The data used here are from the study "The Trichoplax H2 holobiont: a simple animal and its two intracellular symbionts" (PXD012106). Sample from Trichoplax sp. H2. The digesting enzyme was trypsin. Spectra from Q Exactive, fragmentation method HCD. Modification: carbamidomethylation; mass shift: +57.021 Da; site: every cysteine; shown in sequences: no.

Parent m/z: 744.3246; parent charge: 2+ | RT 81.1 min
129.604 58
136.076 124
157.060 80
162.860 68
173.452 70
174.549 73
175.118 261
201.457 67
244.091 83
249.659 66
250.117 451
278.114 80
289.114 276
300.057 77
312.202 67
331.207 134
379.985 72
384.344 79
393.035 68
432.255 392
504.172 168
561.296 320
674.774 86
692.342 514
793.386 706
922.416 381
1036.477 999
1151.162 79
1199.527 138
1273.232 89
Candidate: SSNYNETMETGVR
Confidence: confident, 99%
Modified residues: none | Molecular formula: C59H94N18O25S | Precursor error: -0.8 ppm | Explained intensity: 81% | Bond coverage: 9 of 12 | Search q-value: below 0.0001 | Protein match: 2-oxoglutarate dehydrogenase, mitochondrial (TRIADDRAFT_23841, B3RW26) | Residues: 565-577 | Measured neutral mass: 1486.635 Da | Stretches of unproven order: S1-N3, G11-V12
Ion assignments:
136.076	immonium Y
157.060	b2-H2O
175.118	y1
244.091	int(NE)
250.117	int(NY-CO)
278.114	int(NY)
289.114	b3
331.207	y3
432.255	y4
561.296	y5
692.342	y6
793.386	y7
922.416	y8
1036.477	y9
1199.527	y10